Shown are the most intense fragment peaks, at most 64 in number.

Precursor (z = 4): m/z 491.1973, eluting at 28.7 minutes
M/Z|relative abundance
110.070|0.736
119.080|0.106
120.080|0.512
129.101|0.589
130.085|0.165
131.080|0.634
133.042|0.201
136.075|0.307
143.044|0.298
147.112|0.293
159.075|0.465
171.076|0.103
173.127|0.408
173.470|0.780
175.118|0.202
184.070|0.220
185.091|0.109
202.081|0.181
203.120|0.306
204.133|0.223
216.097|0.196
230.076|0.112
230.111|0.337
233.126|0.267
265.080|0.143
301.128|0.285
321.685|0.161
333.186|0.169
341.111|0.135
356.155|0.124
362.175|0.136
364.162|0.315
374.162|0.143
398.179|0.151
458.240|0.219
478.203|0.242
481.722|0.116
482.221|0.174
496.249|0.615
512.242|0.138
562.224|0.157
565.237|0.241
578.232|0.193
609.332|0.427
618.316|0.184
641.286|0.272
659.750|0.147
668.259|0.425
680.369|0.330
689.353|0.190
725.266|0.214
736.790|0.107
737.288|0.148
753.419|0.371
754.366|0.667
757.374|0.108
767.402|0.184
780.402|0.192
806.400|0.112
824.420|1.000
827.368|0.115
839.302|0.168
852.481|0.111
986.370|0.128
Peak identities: y1 +K at 147.112 | y2 +G at 204.133 | y3 +C[Carbamidomethyl] at 364.162 | y4 +N at 478.203 | y5 +S at 565.237 | y6 +C[Carbamidomethyl] at 725.266 | y7 +N at 839.302 | y8 +F at 986.370 | y11++ +PDH at 668.259 | y12++ +H at 736.790 | y14+++ +PY at 578.232 | b2 +ND at 230.076 | b9++ at 562.224 | y1-H2O at 129.101 | y1-NH3 at 130.085 | y11-NH3++ at 659.750 | a2 at 202.081 | int. PYH at 398.179 | imm H at 110.070 | imm F at 120.080 | imm C(cam) at 133.042 | imm Y at 136.075 | y12++ M+1 at 737.288
Proposed sequence: NDPYHPDHFNC[Carbamidomethyl]SNC[Carbamidomethyl]GK [0.99]
Chemical formula: C81H112N26O28S2; Monoisotopic mass: 1960.7581 Da; Precursor error: +1.0 ppm; Intensity explained: 35%; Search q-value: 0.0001; From protein: LIM domain-containing protein (H4Q32_023293, A0ABQ8M878); Location: 151-166; Neutral mass: 1960.760 Da; Order not shown by the fragments: N1-D2, P3-Y4, P6-H8

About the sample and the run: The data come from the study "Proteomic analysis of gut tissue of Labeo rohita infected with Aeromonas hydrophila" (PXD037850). Sample source (organism): Labeo rohita. Digestion of the proteins employed trypsin. Precursors were fragmented using HCD; instrument: Orbitrap Fusion.